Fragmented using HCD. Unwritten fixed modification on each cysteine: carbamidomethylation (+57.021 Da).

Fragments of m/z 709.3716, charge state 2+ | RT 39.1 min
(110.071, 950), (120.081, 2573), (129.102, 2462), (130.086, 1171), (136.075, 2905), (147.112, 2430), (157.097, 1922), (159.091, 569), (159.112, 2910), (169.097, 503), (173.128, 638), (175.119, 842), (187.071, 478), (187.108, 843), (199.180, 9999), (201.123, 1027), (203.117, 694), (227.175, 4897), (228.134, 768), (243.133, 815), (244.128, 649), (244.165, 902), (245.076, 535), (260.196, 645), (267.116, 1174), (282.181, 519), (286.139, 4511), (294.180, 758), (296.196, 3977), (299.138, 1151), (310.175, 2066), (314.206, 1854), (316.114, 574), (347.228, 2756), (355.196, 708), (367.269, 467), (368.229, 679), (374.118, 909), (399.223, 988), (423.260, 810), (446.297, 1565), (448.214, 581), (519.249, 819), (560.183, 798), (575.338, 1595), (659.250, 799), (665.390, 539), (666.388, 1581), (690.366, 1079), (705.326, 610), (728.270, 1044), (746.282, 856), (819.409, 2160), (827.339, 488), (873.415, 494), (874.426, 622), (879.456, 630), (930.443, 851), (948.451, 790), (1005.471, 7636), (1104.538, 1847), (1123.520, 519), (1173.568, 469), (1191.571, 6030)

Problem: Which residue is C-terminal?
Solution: Residue: lysine (K).

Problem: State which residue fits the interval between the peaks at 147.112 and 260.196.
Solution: Gap of 113.084 observed, consistent with residue mass 113.084 for leucine or isoleucine (L/I).

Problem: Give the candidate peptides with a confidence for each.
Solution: ILSVGEEDEVSIK
Confidence: very high

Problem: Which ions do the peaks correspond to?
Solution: 147.112 (y1) | 260.196 (y2) | 347.228 (y3) | 446.297 (y4) | 575.338 (y5) | 690.366 (y6) | 819.409 (y7) | 948.451 (y8) | 1005.471 (y9) | 1104.538 (y10) | 1191.571 (y11) | 227.175 (b2) | 314.206 (b3) | 129.102 (y1-H2O) | 130.086 (y1-NH3) | 930.443 (y8-H2O) | 1173.568 (y11-H2O) | 296.196 (b3-H2O) | 199.180 (a2) | 157.097 (internal VG) | 159.112 (internal SV-CO) | 169.097 (internal SV-H2O) | 173.128 (internal LS-CO) | 187.071 (internal GE) | 187.108 (internal SV) | 201.123 (internal LS) | 244.128 (internal SVG) | 245.076 (internal ED) | 286.139 (internal VGE) | 316.114 (internal GEE) | 374.118 (internal EED)

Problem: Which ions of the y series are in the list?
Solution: y1, y2, y3, y4, y5, y6, y7, y8, y9, y10 and y11.

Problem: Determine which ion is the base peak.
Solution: The ion a2 accounts for m/z 199.180: the first 2 residues (IL), charge 1+, minus CO.

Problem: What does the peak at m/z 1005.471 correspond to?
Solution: The signal at m/z 1005.471 corresponds to y9, namely the last 9 residues (GEEDEVSIK), charge 1+.